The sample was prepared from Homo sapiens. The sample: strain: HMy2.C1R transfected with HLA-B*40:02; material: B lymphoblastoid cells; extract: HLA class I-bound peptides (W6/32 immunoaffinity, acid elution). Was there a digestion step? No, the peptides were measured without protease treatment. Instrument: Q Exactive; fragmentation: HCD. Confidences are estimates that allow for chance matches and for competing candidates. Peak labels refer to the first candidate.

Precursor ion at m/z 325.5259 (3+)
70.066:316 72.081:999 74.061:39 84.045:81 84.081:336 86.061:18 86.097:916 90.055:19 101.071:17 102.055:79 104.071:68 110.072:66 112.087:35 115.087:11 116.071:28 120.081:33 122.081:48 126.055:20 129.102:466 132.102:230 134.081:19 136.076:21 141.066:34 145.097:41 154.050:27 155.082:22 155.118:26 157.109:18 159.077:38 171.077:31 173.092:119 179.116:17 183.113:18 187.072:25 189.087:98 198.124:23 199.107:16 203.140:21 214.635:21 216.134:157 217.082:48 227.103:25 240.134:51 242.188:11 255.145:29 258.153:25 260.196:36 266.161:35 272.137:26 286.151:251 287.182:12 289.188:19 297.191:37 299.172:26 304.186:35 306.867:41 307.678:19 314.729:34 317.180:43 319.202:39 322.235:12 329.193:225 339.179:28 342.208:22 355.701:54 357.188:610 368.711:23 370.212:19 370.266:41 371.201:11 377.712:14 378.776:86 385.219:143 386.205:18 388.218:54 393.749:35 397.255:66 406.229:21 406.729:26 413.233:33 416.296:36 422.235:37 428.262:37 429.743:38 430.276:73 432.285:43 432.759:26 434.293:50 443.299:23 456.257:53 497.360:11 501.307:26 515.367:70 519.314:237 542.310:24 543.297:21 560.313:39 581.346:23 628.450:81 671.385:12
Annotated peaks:
132.102 → y1 +L
203.140 → y2 +A
304.186 → y3 +T
432.285 → y4 +K
519.314 → y5 +S
286.151 → b2 +RE
357.188 → b3 +A
456.257 → b4 +V
543.297 → b5 +S
671.385 → b6 +K
422.235 → b8 2+ +TA
501.307 → y5-H2O
339.179 → b3-H2O
377.712 → b7-H2O 2+
413.233 → b8-H2O 2+
258.153 → a2
329.193 → a3
428.262 → a4
145.097 → internal-TA-CO
155.082 → internal-TA-H2O
173.092 → internal-TA
198.124 → internal-SK-H2O
216.134 → internal-SK
299.172 → internal-SKT-H2O
317.180 → internal-SKT
388.218 → internal-SKTA
72.081 → imm V
74.061 → imm T
84.045 → imm E-H2O
84.081 → imm K-NH3
86.097 → imm L/I
102.055 → imm E
112.087 → imm R-NH3
Sequences that fit:
- REAVSKTAL, 99%
PTMs: none
Chemical formula: C41H75N13O14
Precursor mass error: +0.2 ppm
Matched intensity: 62%
From protein: RE1-silencing transcription factor (REST, Q13127)
Protein's organism: Homo sapiens
Precursor neutral mass: 973.556 Da